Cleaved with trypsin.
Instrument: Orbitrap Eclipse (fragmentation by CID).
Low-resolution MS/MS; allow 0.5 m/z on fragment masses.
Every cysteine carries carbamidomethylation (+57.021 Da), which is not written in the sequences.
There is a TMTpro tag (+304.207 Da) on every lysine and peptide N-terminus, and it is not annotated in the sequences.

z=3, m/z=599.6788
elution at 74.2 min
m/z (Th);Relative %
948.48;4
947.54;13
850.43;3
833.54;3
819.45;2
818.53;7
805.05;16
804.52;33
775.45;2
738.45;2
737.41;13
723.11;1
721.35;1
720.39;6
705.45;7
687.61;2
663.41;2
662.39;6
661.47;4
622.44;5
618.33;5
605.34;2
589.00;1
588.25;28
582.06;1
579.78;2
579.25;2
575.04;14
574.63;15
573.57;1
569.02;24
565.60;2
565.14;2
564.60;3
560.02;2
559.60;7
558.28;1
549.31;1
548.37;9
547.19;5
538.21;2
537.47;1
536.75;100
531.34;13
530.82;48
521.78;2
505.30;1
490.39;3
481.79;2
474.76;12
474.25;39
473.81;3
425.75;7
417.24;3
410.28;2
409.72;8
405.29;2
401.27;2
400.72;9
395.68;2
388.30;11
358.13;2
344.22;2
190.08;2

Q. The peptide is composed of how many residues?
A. 11 residues in total.

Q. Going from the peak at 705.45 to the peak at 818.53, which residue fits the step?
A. Gap: 113.08 | Match: leucine or isoleucine (L/I) | Residue mass: 113.08

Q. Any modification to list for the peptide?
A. No, none to report.

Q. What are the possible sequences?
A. AEISLELDKNG
Estimated confidence: 99%
Not ruled out: none found

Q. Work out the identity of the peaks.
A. b7(2+) at 530.82; b6(2+) at 474.25; b9(2+) at 804.52; b8(2+) at 588.25; y4 at 737.41; b6 at 947.54; b5-18(2+) at 400.72; b5(2+) at 409.72; b5 at 818.53; b4 at 705.45; y5(2+) at 425.75; y4-17 at 720.39; y3 at 622.44; b3 at 618.33; b6 13C at 948.48; y5 at 850.43; y5-17 at 833.54; y6(2+) at 490.39; y4 13C at 738.45; b5 13C at 819.45; y4-17 13C at 721.35

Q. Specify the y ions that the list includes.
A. y3, y4, y5 and y6.

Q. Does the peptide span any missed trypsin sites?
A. Yes, 1; the enzyme did not cut after K9.